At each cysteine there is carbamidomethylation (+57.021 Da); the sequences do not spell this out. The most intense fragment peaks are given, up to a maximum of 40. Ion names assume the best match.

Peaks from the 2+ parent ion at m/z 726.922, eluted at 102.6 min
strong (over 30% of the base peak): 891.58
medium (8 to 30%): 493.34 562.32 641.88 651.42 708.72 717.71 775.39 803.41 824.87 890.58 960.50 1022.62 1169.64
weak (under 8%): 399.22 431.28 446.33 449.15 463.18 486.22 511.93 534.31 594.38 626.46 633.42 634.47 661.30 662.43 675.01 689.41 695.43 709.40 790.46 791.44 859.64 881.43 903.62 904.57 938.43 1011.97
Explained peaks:
431.28 → b4
446.33 → y8^2+
493.34 → y4
511.93 → y9^2+
534.31 → a5
562.32 → b5
594.38 → y5
641.88 → y11^2+
695.43 → y6
717.71 → precursor-18^2+
891.58 → y8
960.50 → b9
1022.62 → y9
1169.64 → y10
ID: AVIFMPVTTPLQK(+8.01)
ID confidence: 0.99
Molecular formula: C62[13C]6H113N13[15N]2O17S; Calculated mass: 1451.8302 Da; Cleavages seen: 7 of 12; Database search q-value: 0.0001; From protein: L-threonine dehydratase biosynthetic IlvA (ilvA, Q99SJ1); Residues: 99-111; Order not fixed by the main ion series: A1-V2, P6-V7, P10-K13

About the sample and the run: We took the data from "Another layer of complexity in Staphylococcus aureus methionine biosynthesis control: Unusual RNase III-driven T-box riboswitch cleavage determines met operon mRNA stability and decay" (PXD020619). The biological source of the sample is Staphylococcus aureus subsp. aureus str. Newman. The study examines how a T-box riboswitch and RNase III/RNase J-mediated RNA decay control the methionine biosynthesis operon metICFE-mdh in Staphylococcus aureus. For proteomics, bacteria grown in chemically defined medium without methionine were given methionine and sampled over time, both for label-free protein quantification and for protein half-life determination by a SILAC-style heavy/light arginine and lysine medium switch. enzyme=trypsin. Fragmentation mode: CID. MS2 resolution: low (0.5 m/z tolerance).